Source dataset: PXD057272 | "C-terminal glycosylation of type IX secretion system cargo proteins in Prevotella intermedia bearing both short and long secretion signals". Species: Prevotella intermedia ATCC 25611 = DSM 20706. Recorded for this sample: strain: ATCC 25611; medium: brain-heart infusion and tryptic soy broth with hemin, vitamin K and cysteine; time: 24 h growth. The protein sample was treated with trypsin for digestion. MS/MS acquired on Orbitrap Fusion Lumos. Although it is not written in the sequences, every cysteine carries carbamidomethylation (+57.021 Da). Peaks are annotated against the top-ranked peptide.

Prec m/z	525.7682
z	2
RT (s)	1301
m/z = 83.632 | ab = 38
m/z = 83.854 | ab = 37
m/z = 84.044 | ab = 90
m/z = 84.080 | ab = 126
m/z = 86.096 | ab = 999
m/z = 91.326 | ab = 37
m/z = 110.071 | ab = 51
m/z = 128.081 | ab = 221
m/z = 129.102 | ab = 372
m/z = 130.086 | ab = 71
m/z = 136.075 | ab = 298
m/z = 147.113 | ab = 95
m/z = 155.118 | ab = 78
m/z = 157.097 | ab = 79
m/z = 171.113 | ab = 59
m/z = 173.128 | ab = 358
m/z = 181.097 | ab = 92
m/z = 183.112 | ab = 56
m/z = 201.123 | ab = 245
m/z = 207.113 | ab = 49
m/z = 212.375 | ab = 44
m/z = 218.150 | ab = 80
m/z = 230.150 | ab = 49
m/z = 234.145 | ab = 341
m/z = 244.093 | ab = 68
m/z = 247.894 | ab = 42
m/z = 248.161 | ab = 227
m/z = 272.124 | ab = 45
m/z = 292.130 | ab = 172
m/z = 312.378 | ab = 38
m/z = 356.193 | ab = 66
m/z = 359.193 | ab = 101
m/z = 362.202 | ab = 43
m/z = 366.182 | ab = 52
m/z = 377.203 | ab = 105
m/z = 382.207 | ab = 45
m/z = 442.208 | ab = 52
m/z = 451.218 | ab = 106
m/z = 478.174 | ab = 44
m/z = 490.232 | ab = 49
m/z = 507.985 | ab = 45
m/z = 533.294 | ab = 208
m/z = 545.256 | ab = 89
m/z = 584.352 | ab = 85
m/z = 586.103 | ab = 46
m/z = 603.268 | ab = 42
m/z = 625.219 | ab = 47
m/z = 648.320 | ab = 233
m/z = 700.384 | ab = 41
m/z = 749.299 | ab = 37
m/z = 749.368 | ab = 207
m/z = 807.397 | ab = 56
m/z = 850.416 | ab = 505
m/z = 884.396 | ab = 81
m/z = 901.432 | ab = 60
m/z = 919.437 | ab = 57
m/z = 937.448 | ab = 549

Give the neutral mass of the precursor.
1049.522 Da, the result of (m/z minus 1.00728) times 2.

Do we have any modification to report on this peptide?
The answer is no.

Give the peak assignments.
147.113: y1 +K, 248.161: y2 +T, 377.203: y3 +E, 533.294: y5 +GV, 648.320: y6 +D, 749.368: y7 +T, 850.416: y8 +T, 937.448: y9 +S, 201.123: b2 +IS, 129.102: y1-H2O, 130.086: y1-NH3, 230.150: y2-H2O, 359.193: y3-H2O, 366.182: y7-H2O++, 919.437: y9-H2O, 183.112: b2-H2O, 173.128: a2, 157.097: internal GV, 272.124: internal DGV, 84.044: immonium E-H2O, 84.080: immonium K-NH3, 86.096: immonium L/I

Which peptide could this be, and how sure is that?
ISTTDGVETK - almost certain